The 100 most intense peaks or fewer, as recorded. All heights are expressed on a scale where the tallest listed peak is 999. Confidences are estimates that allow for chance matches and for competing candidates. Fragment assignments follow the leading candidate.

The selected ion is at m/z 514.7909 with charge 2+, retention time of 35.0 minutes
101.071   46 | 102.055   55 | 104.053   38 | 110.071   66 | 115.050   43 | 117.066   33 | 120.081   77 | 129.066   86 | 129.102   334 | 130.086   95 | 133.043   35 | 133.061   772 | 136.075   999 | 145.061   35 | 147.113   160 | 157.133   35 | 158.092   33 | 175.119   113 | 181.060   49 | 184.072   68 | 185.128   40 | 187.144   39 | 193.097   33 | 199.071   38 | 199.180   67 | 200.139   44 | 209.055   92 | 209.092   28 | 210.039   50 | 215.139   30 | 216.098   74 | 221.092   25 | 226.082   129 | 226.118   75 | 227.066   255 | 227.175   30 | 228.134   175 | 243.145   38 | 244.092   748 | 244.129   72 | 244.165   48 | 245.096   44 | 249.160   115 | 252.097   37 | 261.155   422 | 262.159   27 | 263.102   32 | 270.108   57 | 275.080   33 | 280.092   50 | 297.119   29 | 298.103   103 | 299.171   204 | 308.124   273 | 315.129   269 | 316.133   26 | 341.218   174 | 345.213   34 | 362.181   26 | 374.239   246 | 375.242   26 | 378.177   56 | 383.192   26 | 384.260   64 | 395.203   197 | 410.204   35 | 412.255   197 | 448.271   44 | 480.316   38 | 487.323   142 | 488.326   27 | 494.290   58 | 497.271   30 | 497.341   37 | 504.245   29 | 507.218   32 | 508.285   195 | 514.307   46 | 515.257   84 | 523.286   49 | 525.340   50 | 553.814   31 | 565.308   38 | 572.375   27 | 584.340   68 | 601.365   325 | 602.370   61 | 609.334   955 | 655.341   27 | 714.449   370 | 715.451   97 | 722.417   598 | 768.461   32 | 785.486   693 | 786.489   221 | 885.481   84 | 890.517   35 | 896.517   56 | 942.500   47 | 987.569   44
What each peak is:
101.071: imm Q
129.102: y1-H2O
130.086: y1-NH3
147.113: y1
216.098: a2
226.082: b2-H2O
227.066: b2-NH3
243.145: y2-H2O
244.092: b2
244.129: y2-NH3
244.165: y4^2
245.096: b2 M+1
261.155: y2
262.159: y2 M+1
297.119: b3-H2O
298.103: b3-NH3
299.171: internal-ALN
315.129: b3
316.133: b3 M+1
341.218: internal-LNL
374.239: y3
375.242: y3 M+1
410.204: b4-H2O
412.255: internal-ALNL
487.323: y4
488.326: y4 M+1
584.340: y5-NH3
601.365: y5
602.370: y5 M+1
655.341: b6
714.449: y6
715.451: y6 M+1
768.461: y7-NH3
785.486: y7
786.489: y7 M+1
896.517: y8-NH3
Best hit: DQALNLLNK (very high, 99%)
Mods: none | Formula: C44H77N13O15 | Theoretical neutral mass: 1027.5662 Da | Mass error: +1.0 ppm | Cleavages seen: 7 of 8 | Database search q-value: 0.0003 | Protein match: Protein unc-45 homolog B (UNC45B, Q8IWX7) | Taxon: Homo sapiens | Order not shown by the fragments: D1-Q2
Probable second peptide in the scan: SGYITIGYR/2 at m/z 515.27, with b2 145.061, y1 175.119, b3 308.124, y3 395.203, y4 508.285, y5 609.334, y6 722.417, y7 885.481, y8 942.500

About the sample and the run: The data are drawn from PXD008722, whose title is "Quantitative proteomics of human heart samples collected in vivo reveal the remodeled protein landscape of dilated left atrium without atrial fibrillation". The sample material stems from Homo sapiens. Conditions of this sample: material: right atrium biopsy; clinical group: mitral valve regurgitation; fraction: 9. The proteins were cleaved with trypsin. Acquired on Q Exactive with HCD.